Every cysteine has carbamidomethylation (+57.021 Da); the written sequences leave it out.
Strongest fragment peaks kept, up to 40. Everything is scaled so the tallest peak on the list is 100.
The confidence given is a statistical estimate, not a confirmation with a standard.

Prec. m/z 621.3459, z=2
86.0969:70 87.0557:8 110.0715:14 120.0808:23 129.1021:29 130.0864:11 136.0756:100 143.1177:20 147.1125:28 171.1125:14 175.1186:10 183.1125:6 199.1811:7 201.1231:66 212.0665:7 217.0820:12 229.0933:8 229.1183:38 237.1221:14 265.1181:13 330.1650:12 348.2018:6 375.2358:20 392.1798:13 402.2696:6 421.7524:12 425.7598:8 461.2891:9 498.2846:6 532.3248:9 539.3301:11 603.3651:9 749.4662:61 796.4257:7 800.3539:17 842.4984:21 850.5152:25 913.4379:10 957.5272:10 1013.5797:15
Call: DLYTPLHIAAK (confidence 99%)
Error: -3.5 ppm
Intensity explained: 74%
Bond coverage: 6 of 10
Order taken from the database: D1-L2, P5-L6, I8-A10
What each peak is:
y1 +K	147.11
y4 +IAA	402.27
y5 +H	539.33
y7 +PL	749.47
y7++	375.24
y8 +T	850.52
y8++	425.76
y9 +Y	1013.58
b2 +DL	229.12
b3 +Y	392.18
y1-H2O	129.10
y1-NH3	130.09
y9-H2O++	498.28
a2	201.12
int(YT-CO)	237.12
int(YT)	265.12
int(PLH)	348.20
int(PLHI)	461.29
int(PLHIA)	532.32
int(PLHIAA)	603.37
imm. L/I	86.10
imm. H	110.07
imm. Y	136.08

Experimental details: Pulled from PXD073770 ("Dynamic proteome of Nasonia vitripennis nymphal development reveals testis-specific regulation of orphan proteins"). This one is from Nasonia vitripennis. Protease for the digest: trypsin. Mass spectrometer used: Q Exactive HF.